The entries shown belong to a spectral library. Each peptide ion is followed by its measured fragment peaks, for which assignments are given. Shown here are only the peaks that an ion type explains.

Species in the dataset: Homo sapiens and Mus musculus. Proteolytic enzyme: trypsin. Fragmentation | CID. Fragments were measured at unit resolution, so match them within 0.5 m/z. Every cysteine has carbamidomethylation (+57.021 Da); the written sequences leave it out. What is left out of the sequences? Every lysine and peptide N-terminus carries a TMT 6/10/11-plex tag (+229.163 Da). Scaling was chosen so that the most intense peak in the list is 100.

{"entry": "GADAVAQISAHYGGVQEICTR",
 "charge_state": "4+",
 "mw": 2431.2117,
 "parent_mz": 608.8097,
 "ms2": [[436.30,32,"y3"],[625.94,15,"b11 2+"],[678.31,41,"y5"],[695.84,26,"y12 2+"],[707.59,14,"b12 2+"],[739.42,38,"y13 2+"],[764.60,58,"b14 2+"],[806.34,33,"y6"],[814.04,100,"b15 2+"],[825.33,13,"b7-NH3"],[860.11,15,"y15 2+"],[942.57,35,"b17 2+"]]}
Est. probability: 99%

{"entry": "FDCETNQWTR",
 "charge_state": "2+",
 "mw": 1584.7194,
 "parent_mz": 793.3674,
 "ms2": [[377.21,15,"b1"],[492.23,87,"b2"],[624.29,6,"a3"],[652.20,11,"b3"],[704.23,9,"y5"],[753.29,7,"a4"],[781.35,29,"b4"],[784.53,46,"prec-H2O 2+"],[805.38,28,"y6"],[882.48,14,"b5"],[934.45,9,"y7"],[996.43,14,"b6"],[1077.36,5,"y8-NH3"],[1094.54,100,"y8"],[1124.63,34,"b7"],[1209.47,29,"y9"],[1310.62,14,"b8"],[1393.58,9,"b9-H2O"],[1411.62,17,"b9"]]}
Est. probability: 99%

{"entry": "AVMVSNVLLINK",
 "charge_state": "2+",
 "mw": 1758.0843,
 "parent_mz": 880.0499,
 "ms2": [[301.28,27,"b1"],[372.30,12,"a2"],[376.31,29,"y1"],[400.29,52,"b2"],[473.26,15,"y2-NH3"],[490.34,89,"y2"],[503.28,12,"a3"],[531.40,78,"b3"],[602.29,10,"a4"],[603.41,80,"y3"],[630.36,71,"b4"],[716.40,76,"y4"],[813.52,14,"b6-H2O"],[829.62,90,"y5"],[830.47,9,"y5 isotope"],[831.38,44,"b6"],[871.45,65,"prec-H2O 2+"],[928.73,30,"y6"],[930.55,96,"b7"],[931.58,9,"b7 isotope"],[1042.58,22,"y7"],[1043.73,99,"b8"],[1129.79,100,"y8"],[1228.96,48,"y9"],[1269.82,43,"b10"],[1359.97,49,"y10"],[1383.88,11,"b11"],[1458.94,31,"y11"]]}
Est. probability: 99%